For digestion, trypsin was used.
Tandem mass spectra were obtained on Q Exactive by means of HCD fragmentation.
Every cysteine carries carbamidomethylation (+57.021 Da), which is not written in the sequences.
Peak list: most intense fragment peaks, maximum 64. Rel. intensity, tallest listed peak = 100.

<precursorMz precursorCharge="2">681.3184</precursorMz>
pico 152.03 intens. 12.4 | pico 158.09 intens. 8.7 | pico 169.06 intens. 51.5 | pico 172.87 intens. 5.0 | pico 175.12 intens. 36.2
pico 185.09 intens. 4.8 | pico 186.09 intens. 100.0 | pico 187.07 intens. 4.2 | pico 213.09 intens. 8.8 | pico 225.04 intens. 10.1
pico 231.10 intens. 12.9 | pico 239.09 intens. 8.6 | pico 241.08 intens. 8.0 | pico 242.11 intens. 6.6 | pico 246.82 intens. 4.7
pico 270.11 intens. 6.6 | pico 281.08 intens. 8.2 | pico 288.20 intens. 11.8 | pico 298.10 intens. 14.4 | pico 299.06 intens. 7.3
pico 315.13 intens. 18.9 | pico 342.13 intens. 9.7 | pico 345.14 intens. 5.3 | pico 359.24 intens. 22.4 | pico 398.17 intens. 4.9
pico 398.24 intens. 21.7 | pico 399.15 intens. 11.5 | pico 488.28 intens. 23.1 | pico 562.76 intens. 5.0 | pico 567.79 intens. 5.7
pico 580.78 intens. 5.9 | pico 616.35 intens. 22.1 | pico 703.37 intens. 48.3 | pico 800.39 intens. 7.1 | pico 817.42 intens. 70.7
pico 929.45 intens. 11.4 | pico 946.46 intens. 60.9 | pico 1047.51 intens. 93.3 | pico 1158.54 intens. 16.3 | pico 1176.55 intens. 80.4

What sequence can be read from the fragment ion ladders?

From precursor m/z 681.3184 and charge 2+, the neutral mass comes to 1360.622 Da.

For the y series, read from the C-terminus and start from water plus a proton (19.018):
y1 175.12: +156.10 = R
y2 288.20: +113.08 = L/I
y3 359.24: +71.04 = A
y4 488.28: +129.04 = E
y5 616.35: +128.07 = Q
y6 703.37: +87.02 = S
y7 817.42: +114.05 = N
y8 946.46: +129.04 = E
y9 1047.51: +101.05 = T
y10 1176.55: +129.04 = E
Intact peptide (MH+) less the final y ion: 185.08 = a gap (could be A + N, or G + Q, in either order)

b series, reading in from the N-terminus, initial value a proton (1.007):
b2 186.09: +185.08 = a gap (could be A + N, or G + Q, in either order)
b3 315.13: +129.04 = E

Sequence with mass gaps: [gap 185.08]ETENSQEALR. Leu and Ile weigh the same, so both are written L.

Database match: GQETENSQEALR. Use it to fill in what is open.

GQ weighs 185.080, for the gap of 185.08.
Whole peptide: calculated 1360.622 Da, measured 1360.622.

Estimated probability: 0.99
Peak annotations: a2+ 158.09 | b2-NH3+ 169.06 | y1+ 175.12 | b2+ 186.09 | int ET-H2O 213.09 | int ET 231.10 | y2+ 288.20 | b3-NH3+ 298.10 | b3+ 315.13 | int TEN 345.14 | y3+ 359.24 | b4-H2O+ 398.17 | b4-NH3+ 399.15 | y4+ 488.28 | y5+ 616.35 | y6+ 703.37 | y7-NH3+ 800.39 | y7+ 817.42 | y8+ 946.46 | y9+ 1047.51 | y10-H2O+ 1158.54 | y10+ 1176.55